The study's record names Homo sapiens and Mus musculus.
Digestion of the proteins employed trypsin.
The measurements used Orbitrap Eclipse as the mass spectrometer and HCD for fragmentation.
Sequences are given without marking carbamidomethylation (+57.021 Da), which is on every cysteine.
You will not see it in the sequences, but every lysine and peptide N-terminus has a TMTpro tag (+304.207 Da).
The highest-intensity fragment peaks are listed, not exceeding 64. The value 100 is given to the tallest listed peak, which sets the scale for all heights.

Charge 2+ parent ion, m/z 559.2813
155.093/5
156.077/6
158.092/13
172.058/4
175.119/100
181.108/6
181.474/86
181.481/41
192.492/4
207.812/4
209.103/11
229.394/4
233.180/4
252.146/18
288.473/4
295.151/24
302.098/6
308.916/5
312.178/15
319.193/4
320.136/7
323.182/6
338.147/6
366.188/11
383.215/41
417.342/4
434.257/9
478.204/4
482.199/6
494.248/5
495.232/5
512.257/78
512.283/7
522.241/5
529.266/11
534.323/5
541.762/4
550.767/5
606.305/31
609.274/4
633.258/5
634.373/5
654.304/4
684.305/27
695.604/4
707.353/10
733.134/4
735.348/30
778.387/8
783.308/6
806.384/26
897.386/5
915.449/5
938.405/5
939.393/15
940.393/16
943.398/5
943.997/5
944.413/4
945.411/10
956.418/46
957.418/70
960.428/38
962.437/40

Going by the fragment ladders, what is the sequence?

Converting the precursor at m/z 559.2813 (2+) to neutral mass gives 1116.548 Da.

From a start of water plus a proton (19.018), the y ions read from the C-terminal end:
y1 175.119: +156.101 = R
y2 312.178: +137.059 = H
y3 383.215: +71.037 = A
y4 512.257: +129.042 = E
y6 684.305: +172.048 = a gap consistent with D + G
MH+ - last y ion: 433.25 = E with the terminal +304.21

The b series is read from the N-terminus and starts from a proton (1.007):
b1 434.257: +433.250 = E with the terminal +304.21
b3 606.305: +172.048 = a gap consistent with D + G
b4 735.348: +129.043 = E
b5 806.384: +71.036 = A
The whole peptide (MH+ - H2O) lies 293.16 above the last b ion, matching a gap consistent with H + R

Putting the steps together: E{172.048}EAHR. This is not a full sequence.

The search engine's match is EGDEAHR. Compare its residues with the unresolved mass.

172.048: GD, 172.048 by calculation
Calculated mass 1116.548 Da; observed 1116.548 Da.

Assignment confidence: high, 99%
Explained peaks: 175.12 (y1); 312.18 (y2); 383.22 (y3); 512.26 (y4); 684.31 (y6); 434.26 (b1); 606.31 (b3); 735.35 (b4); 806.38 (b5); 158.09 (y1-17); 295.15 (y2-17); 366.19 (y3-17); 494.25 (y4-18); 495.23 (y4-17); 609.27 (y5-18); 707.35 (a4); 778.39 (a5); 550.77 (precursor-17^2); 181.11 (internal AH-28); 209.10 (internal AH); 302.10 (internal GDE); 320.14 (internal EAH-18); 338.15 (internal EAH)